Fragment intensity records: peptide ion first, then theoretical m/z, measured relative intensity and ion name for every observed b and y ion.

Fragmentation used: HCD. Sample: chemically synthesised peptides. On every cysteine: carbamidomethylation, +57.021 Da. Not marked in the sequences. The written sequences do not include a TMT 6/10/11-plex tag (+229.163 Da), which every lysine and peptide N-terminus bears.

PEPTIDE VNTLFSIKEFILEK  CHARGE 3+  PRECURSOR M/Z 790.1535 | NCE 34
329.239	500	b1
376.276	999	y1
618.402	999	y3
682.931	500	y7++
731.486	500	y4
745.953	999	b9++
819.487	999	b10++
876.029	500	b11++
1020.611	500	y13++

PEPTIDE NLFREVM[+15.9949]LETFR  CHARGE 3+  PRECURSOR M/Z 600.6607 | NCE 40
175.119	999	y1
322.187	210	y2
344.213	420	b1
380.737	340	b4++
423.235	509	y3
445.258	250	b5++
457.297	749	b2
494.793	220	b6++
552.278	350	y4
568.310	140	b7++
604.366	380	b3
624.852	50	b8++
665.362	430	y5
689.374	110	b9++
739.897	30	b10++
812.397	50	y6
889.509	20	b5
911.466	20	y7
988.578	30	b6
1040.508	20	y8
1377.740	50	b9

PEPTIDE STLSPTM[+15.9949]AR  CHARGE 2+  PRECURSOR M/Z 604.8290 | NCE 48
175.119	999	y1
246.156	346	y2
317.202	346	b1
418.250	706	b2
531.334	653	b3
618.366	986	b4
816.466	133	b6

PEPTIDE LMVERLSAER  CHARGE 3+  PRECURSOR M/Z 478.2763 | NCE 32
175.119	819	y1
231.619	20	y4++
288.161	20	y5++
304.162	40	y2
343.254	200	b1
366.212	470	y6++
375.199	120	y3
429.757	340	b5++
430.733	20	y7++
462.231	539	y4
474.295	430	b2
480.267	40	y8++
486.299	40	b6++
529.815	150	b7++
545.787	210	y9++
565.334	300	b8++
573.363	390	b3
575.315	430	y5
629.855	999	b9++
702.406	230	b4

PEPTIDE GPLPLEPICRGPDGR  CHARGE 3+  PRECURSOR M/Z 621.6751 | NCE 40
175.119	120	y1
232.140	999	y2
287.192	180	b1
329.175	10	y6++
347.167	10	y3
384.244	60	b2
409.190	30	y7++
444.220	30	y4
497.328	759	b3
501.242	150	y5
514.259	280	y9++
578.780	10	y10++
594.381	30	b4
681.892	20	b10++
683.848	110	y12++
707.465	180	b5
788.917	40	y14++
816.443	200	b13++
836.508	240	b6
844.953	30	b14++
933.561	10	b7
1027.510	30	y9
1046.645	10	b8
1366.690	20	y12